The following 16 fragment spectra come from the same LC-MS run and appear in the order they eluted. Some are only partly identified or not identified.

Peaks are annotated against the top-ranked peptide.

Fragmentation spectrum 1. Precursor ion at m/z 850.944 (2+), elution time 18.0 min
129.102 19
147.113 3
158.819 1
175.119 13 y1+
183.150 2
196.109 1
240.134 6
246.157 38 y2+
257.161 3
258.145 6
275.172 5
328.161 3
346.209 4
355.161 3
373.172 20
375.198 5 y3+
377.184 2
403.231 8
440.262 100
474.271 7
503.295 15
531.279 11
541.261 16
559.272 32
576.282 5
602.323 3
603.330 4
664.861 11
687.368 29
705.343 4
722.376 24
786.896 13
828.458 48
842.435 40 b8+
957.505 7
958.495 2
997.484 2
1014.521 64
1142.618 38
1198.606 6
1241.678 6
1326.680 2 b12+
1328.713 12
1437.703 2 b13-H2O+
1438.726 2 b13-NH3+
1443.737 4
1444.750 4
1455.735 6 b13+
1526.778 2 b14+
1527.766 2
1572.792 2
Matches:
  DLRGALESLIEEEAR (prob. 45%)

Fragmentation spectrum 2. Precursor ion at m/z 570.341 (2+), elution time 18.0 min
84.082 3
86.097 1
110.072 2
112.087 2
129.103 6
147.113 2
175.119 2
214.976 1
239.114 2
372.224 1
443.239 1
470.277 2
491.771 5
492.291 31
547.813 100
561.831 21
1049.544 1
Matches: not identified

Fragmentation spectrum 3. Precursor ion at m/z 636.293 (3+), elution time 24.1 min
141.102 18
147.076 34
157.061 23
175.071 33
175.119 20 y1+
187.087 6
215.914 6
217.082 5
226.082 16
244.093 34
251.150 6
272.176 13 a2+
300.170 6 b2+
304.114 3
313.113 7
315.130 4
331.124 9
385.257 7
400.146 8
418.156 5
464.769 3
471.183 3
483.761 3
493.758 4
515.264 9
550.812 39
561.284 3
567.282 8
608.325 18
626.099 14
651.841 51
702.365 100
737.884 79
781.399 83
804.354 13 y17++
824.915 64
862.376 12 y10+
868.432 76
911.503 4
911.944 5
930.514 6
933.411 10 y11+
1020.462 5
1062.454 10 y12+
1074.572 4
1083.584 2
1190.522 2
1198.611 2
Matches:
  LWDSSQKEAGGSGGNNGSR (prob. 90%)

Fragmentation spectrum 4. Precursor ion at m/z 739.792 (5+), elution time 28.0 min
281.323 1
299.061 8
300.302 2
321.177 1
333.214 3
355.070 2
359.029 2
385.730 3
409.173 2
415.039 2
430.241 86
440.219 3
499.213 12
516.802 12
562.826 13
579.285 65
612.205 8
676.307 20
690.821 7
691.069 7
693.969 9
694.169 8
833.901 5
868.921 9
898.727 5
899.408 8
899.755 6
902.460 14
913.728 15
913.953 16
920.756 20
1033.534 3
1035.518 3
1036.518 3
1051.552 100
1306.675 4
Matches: unknown

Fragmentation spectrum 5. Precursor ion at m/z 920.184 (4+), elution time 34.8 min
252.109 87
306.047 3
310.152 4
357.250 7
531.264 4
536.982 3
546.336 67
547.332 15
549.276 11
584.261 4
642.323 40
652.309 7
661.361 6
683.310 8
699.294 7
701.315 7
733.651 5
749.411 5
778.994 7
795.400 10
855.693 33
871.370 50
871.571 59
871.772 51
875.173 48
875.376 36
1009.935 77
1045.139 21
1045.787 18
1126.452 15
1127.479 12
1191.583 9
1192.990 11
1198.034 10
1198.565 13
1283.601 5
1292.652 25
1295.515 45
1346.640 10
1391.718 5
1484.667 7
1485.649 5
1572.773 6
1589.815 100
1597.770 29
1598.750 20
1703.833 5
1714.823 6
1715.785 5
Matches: unassigned

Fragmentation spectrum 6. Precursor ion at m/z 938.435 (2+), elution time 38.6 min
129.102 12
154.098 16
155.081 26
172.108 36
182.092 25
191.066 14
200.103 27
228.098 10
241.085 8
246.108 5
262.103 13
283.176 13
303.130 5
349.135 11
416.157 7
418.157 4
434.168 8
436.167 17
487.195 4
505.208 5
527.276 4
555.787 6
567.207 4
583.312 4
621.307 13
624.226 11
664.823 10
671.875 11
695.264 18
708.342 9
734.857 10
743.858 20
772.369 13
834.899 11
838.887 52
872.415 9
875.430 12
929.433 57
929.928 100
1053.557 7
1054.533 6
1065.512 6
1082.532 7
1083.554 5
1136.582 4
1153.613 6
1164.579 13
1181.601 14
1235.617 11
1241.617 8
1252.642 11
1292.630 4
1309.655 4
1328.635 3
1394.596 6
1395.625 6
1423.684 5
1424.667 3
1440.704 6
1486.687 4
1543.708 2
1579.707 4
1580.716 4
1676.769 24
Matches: no confident match

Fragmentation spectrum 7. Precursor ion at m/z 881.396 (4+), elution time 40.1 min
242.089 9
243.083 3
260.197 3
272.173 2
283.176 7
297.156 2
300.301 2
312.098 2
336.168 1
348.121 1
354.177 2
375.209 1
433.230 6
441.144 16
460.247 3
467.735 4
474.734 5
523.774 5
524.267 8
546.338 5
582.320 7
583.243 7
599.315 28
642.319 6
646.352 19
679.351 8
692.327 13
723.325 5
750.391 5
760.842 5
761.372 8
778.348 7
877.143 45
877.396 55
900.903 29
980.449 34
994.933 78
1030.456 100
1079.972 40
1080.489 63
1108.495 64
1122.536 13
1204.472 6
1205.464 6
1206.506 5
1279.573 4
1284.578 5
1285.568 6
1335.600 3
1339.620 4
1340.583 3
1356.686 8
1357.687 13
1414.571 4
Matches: not identified

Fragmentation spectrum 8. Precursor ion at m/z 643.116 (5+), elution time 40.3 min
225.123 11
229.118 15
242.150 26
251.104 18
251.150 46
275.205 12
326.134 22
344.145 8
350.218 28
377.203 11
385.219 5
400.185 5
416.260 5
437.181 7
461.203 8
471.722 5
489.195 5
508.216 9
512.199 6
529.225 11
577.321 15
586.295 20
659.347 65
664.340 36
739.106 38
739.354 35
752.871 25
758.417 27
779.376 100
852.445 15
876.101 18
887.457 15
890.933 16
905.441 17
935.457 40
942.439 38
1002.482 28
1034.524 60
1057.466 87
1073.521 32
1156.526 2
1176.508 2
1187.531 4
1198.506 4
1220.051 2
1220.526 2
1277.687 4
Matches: none found
Seems to contain ions of: VNADEVGGEALGR [z=2] - b4+ 400.185; y4+ 416.260; b5+ 529.225; y7+ 659.347; y8+ 758.417; y9+ 887.457; y10+ 1002.482; y11+ 1073.521

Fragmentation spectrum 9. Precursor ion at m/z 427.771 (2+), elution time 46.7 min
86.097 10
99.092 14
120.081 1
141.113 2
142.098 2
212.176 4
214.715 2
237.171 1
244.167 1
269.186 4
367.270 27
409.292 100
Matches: unidentified

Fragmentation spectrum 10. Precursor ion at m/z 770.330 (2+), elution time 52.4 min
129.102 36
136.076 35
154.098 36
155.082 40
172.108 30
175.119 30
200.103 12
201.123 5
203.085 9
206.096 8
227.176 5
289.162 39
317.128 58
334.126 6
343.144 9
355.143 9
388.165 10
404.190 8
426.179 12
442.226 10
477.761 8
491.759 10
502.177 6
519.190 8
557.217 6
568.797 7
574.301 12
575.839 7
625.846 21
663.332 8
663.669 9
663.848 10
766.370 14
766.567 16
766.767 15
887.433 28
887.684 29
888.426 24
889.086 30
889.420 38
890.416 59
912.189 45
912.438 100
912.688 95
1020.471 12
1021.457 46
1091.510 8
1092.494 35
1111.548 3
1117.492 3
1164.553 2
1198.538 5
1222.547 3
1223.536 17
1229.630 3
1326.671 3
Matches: no peptide assigned

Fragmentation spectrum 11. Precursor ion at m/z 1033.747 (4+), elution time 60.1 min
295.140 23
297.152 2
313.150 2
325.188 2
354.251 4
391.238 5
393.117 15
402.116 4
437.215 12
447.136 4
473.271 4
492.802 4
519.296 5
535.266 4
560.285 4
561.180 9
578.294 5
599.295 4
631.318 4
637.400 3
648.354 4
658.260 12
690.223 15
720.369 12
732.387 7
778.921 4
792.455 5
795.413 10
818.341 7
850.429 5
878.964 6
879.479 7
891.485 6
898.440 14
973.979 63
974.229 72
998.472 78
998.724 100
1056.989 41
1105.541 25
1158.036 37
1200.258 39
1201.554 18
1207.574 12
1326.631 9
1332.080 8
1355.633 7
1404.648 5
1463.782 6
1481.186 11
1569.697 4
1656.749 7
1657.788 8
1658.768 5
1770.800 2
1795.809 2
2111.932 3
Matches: no peptide assigned

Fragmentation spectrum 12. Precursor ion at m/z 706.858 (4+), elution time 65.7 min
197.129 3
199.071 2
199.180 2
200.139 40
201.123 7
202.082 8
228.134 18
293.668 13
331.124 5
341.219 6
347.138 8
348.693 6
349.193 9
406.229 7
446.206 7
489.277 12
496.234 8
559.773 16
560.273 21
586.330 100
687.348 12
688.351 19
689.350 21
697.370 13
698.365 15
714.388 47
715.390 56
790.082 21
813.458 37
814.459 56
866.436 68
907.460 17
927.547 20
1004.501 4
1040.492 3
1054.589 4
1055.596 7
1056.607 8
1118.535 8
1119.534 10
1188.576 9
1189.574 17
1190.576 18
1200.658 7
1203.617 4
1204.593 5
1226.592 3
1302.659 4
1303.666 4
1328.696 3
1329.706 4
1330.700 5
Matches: unassigned

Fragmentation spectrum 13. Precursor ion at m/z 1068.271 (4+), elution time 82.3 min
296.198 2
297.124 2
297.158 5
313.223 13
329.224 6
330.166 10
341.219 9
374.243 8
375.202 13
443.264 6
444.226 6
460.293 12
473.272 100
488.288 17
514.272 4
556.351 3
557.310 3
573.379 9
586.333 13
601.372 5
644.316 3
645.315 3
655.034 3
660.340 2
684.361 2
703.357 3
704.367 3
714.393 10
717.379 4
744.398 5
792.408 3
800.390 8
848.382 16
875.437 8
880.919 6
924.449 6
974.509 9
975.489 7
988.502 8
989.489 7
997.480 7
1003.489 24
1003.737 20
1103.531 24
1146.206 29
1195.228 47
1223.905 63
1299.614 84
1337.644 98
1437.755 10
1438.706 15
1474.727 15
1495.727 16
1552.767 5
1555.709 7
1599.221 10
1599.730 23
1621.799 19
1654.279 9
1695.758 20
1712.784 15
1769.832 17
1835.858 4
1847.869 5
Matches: unassigned

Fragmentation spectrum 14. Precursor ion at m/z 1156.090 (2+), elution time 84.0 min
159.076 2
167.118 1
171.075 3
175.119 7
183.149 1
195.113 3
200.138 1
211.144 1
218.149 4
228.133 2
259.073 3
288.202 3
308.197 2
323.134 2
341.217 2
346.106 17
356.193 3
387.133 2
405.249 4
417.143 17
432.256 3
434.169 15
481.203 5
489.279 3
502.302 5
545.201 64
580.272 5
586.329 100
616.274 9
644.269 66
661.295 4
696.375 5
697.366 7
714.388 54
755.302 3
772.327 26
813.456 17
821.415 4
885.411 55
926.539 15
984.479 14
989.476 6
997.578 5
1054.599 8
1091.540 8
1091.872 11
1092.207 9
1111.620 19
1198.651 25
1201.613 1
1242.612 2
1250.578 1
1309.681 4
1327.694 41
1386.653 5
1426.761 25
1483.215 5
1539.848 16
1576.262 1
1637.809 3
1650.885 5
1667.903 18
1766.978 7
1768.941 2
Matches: no reliable match

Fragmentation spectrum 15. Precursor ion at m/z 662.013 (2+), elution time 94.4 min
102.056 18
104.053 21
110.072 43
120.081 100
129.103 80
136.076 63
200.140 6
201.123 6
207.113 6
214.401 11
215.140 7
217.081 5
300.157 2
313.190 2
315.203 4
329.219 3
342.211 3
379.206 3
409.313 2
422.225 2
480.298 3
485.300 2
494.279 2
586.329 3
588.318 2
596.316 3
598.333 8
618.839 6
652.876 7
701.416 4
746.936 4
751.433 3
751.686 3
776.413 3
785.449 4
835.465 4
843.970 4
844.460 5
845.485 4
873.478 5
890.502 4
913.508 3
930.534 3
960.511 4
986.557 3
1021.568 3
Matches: no confident match

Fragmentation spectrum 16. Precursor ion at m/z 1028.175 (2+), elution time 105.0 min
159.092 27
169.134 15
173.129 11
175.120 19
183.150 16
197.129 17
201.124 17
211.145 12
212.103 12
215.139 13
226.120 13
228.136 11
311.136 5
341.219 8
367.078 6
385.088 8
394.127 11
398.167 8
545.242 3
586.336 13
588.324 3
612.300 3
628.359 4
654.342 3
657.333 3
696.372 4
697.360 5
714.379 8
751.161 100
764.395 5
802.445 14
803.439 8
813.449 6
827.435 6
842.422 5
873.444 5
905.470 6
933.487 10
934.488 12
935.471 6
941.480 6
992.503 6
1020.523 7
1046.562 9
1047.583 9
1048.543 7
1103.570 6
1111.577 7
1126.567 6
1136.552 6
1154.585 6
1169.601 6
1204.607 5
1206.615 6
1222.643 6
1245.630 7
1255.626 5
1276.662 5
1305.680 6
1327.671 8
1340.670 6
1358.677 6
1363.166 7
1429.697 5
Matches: unknown

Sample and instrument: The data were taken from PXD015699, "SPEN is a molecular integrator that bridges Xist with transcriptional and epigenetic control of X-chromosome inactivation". The analysed material came from Mus musculus. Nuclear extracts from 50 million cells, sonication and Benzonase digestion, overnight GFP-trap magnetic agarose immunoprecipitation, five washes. Sample conditions: material: nuclear extract; extract: GFP-trap immunoprecipitate. The peptides result from digestion with trypsin. Spectra were recorded on Q Exactive HF-X using HCD fragmentation.